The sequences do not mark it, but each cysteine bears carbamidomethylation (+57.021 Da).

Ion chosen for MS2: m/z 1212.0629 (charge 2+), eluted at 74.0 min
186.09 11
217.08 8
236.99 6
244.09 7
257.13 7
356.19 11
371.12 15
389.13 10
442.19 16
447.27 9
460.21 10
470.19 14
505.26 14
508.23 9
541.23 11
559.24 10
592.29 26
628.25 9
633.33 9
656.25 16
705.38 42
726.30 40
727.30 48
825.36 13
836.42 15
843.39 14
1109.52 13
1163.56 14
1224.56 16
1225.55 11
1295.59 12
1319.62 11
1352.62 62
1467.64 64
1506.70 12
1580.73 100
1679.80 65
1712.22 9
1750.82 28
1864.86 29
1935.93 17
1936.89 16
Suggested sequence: EGSDVANAVLDGADCIMLSGETAK - 0.90
Modified residues: only the fixed ones; Molecular formula: C98H163N27O40S2; Calculated mass: 2422.0992 Da; Mass error: +5.0 ppm; Share of listed intensity explained: 83%; Bond coverage: 15 of 23; Taxon: Homo sapiens; Precursor neutral mass: 2422.111 Da
Labelled peaks:
* 186.09 = int. AN
* 244.09 = int. DGA
* 257.13 = int. ANA
* 356.19 = int. VANA
* 371.12 = b4-H2O
* 389.13 = b4
* 470.19 = b5-H2O
* 505.26 = y5
* 541.23 = b6-H2O
* 559.24 = b6
* 592.29 = y6
* 656.25 = b7-NH3
* 705.38 = y7
* 726.30 = b8-H2O
* 727.30 = b8-NH3
* 825.36 = b9-H2O
* 836.42 = y8
* 843.39 = b9
* 1109.52 = y10
* 1224.56 = y11
* 1295.59 = y12
* 1352.62 = y13
* 1467.64 = y14
* 1580.73 = y15
* 1679.80 = y16
* 1750.82 = y17
* 1864.86 = y18
* 1935.93 = y19

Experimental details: Sample source (organism): Homo sapiens. Conditions of this sample: strain: HCA2-hTert; material: primary fibroblasts; genotype: ATG7 knockout; treatment: heavy SILAC labeling (13C6 Arg, 13C6 Lys); time: 6 days of labeling; medium: SILAC MEM with 15% dialyzed FBS; setting: confluent quiescent culture. Fragmentation: HCD.